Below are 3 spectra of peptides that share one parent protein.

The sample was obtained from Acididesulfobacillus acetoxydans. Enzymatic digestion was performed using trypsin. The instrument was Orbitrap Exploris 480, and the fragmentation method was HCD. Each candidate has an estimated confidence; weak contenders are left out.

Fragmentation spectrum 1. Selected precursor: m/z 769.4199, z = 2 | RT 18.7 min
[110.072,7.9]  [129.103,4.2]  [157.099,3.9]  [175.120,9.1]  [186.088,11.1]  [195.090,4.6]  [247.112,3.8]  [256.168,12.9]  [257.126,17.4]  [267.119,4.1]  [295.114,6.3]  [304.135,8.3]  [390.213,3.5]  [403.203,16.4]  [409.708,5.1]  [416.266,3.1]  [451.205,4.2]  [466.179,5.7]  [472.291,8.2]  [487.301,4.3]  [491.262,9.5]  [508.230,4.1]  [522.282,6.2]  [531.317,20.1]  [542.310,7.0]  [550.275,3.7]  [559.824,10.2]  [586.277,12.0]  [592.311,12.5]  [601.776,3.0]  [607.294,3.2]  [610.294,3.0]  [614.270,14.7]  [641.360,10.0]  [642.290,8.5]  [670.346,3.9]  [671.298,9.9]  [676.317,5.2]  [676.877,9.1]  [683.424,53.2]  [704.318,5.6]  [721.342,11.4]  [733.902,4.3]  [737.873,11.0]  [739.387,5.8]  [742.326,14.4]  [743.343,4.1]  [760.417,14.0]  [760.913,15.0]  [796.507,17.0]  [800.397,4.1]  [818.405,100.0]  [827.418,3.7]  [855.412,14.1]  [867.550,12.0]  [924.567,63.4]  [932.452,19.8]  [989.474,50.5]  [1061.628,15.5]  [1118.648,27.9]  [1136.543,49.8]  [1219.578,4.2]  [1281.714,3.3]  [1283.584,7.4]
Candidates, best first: {"ANAYGHGALPVAGALR": "near certain, 99%"}
Peak annotations: [(110.07, "imm(H)"), (175.12, "y1"), (186.09, "b2"), (195.09, "internal-GH"), (257.13, "b3"), (416.27, "y4"), (487.30, "y5"), (531.32, "y11++"), (559.82, "y12++"), (586.28, "a6"), (614.27, "b6"), (641.36, "y13++"), (671.30, "b7"), (676.88, "y14++"), (683.42, "y7"), (733.90, "y15++"), (742.33, "b8"), (760.42, "p-H2O++"), (760.91, "p-H2O++ isotope"), (796.51, "y8"), (827.42, "a9"), (855.41, "b9"), (867.55, "y9"), (924.57, "y10"), (1061.63, "y11"), (1118.65, "y12"), (1281.71, "y13")]
Probably mixed in: VGVM[Oxidation]FGNPETTTGGR [z=2] - b2 157.10, b3 256.17, y4 390.21, b4 403.20, y5 491.26, b5 550.28, y6 592.31, b6 607.29, b7 721.34, y8 818.41, y9 932.45, y10 989.47, y11 1136.54

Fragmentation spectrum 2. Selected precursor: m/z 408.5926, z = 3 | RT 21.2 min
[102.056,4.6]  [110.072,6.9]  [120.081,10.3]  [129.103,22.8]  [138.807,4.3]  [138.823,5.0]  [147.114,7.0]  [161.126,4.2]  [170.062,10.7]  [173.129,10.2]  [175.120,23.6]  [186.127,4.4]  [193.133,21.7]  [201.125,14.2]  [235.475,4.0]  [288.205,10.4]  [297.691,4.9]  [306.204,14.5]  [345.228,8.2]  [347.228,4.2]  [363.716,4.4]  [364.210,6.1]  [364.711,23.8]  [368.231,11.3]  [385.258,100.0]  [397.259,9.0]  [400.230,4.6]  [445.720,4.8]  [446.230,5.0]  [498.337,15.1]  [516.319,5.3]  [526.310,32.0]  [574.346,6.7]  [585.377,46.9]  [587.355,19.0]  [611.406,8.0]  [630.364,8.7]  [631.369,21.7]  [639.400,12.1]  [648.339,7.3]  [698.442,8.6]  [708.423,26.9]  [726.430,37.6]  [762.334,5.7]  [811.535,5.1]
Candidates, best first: {"LRAQGLSIPLR": "near certain, 99%"}
Peak annotations: [(173.13, "internal-LS-CO"), (175.12, "y1"), (193.13, "y3++"), (201.13, "internal-LS"), (288.21, "y2"), (363.72, "b7++"), (368.23, "y3-NH3"), (385.26, "y3"), (498.34, "y4"), (516.32, "b10-H2O++"), (526.31, "b5"), (585.38, "y5"), (611.41, "a6"), (639.40, "b6"), (708.42, "b7-H2O"), (726.43, "b7")]

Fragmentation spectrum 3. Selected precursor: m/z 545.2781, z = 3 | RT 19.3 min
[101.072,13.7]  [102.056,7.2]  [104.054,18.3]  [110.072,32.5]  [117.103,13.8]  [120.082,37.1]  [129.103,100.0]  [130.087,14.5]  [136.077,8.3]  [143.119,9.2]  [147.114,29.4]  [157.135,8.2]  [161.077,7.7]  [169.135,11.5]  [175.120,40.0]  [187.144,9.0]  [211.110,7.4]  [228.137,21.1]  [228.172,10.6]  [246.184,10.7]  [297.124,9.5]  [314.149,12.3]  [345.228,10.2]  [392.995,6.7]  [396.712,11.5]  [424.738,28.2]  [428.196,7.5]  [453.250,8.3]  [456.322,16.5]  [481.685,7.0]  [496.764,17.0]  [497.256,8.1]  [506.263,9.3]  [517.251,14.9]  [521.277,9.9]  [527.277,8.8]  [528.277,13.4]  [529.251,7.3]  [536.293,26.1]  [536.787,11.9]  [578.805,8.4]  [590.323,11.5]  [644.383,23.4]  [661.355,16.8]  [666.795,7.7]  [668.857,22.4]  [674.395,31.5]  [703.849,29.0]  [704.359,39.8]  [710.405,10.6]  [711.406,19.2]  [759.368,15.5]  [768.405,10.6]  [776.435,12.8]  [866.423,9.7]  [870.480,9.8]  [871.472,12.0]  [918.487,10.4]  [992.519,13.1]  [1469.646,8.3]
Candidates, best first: {"VQSYTHAEMMPIVK": "near certain, 99%"}
Peak annotations: [(101.07, "imm(Q)"), (102.06, "imm(E)"), (104.05, "imm(M)"), (110.07, "imm(H)"), (129.10, "y1-H2O"), (130.09, "y1-NH3"), (136.08, "imm(Y)"), (147.11, "y1"), (211.11, "b2-NH3"), (228.14, "b2"), (228.17, "y2-H2O"), (246.18, "y2"), (456.32, "y4"), (528.28, "y9++"), (578.81, "y10++"), (703.85, "y12++"), (759.37, "y13-NH3++"), (918.49, "y8")]

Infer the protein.
Alanine racemase (DEACI_1339, A0A8S0XB27).

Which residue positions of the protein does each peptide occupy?
VQSYTHAEMMPIVK (23-36), ANAYGHGALPVAGALR (37-52), LRAQGLSIPLR (188-198).

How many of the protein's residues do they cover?
11% of the protein: 41 of 371 residues.